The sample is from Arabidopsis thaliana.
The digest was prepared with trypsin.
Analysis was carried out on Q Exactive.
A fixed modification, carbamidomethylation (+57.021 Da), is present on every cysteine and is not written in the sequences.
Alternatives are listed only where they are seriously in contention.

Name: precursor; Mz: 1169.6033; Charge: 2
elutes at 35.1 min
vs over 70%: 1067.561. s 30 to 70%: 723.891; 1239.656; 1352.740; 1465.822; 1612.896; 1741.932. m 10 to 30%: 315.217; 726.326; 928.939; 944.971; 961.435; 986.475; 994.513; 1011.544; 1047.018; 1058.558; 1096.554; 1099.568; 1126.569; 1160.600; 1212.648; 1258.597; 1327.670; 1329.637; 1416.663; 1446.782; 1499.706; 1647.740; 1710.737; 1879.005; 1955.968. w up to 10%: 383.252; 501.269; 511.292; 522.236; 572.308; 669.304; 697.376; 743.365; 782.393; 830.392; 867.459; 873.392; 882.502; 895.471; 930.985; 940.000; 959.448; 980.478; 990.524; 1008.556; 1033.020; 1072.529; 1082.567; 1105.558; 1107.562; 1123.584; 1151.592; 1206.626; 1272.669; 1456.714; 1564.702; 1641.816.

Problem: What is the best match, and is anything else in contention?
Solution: GFPGTHEFLLLDEGKWQHVK
ID confidence: high, 99%

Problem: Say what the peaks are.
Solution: internal-PGTHE (522.236) | internal-PGTHEF (669.304) | y5 (697.376) | b7 (726.326) | b8 (873.392) | y7 (882.502) | y15-H2O²⁺ (930.985) | y15²⁺ (940.000) | b9 (986.475) | y16²⁺ (990.524) | y8-NH3 (994.513) | y8 (1011.544) | b18²⁺ (1047.018) | y18-H2O²⁺ (1058.558) | y18²⁺ (1067.561) | b19²⁺ (1096.554) | b10 (1099.568) | y9 (1126.569) | precursor-H2O²⁺ (1160.600) | b11 (1212.648) | y10 (1239.656) | b12 (1327.670) | y11 (1352.740) | b13 (1456.714) | y12 (1465.822) | y13 (1612.896) | b15 (1641.816) | y14 (1741.932) | y15 (1879.005) | b17 (1955.968)
Probably co-isolated: MGINPIM[+15.9949]M[+15.9949]SAGELESGNAGEPAK, charge 2, m/z 1168.53; its peaks: y5 (501.269) | y6 (572.308) | y10 (959.448) | y11 (1072.529) | y13 (1258.597) | y14 (1329.637) | y15 (1416.663) | y17 (1710.737)